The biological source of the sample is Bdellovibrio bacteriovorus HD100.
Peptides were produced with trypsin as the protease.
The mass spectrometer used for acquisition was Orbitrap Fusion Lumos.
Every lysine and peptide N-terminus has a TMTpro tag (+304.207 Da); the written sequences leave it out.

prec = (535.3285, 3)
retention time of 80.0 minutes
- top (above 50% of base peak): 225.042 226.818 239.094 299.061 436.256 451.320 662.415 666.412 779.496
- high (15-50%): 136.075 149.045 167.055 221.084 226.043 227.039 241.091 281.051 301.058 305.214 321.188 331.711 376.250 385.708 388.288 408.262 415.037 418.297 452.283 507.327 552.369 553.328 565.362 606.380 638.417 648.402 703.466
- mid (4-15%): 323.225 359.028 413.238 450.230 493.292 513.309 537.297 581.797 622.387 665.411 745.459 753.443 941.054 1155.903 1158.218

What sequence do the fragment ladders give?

The 3+ precursor ion, m/z 535.3285, has neutral mass 1602.964 Da.

In the y series, reading runs from the C-terminus and begins at water plus a proton (19.018):
y1 451.320: +432.302 = K(+304.21)
y2 565.362: +114.042 = N
y3 662.415: +97.053 = P
Step from the final y ion to the whole peptide (MH+): 941.56 = a gap, left open

b series | from N-terminus | start H+ (1.007):
b1 452.283: +451.276 = F with the terminal +304.21
b2 553.328: +101.045 = T
b3 666.412: +113.084 = L/I
b4 779.496: +113.084 = L/I

Between the cleavages of b 779.496 and y 662.415, by the precursor mass: 163.07 = Y

The matched sequence, FTLIYPNK, has a theoretical mass of 1602.963 Da. The steps do not tell L from I, so the letters chosen there are not shown by the ladders.

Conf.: 99%
Labelled peaks: 451.320 y1, 565.362 y2, 662.415 y3, 331.711 y3 2+, 413.238 y4 2+, 452.283 b1, 553.328 b2, 666.412 b3, 779.496 b4, 648.402 b3-H2O, 638.417 a3, 136.075 immonium Y, 305.214 tag ion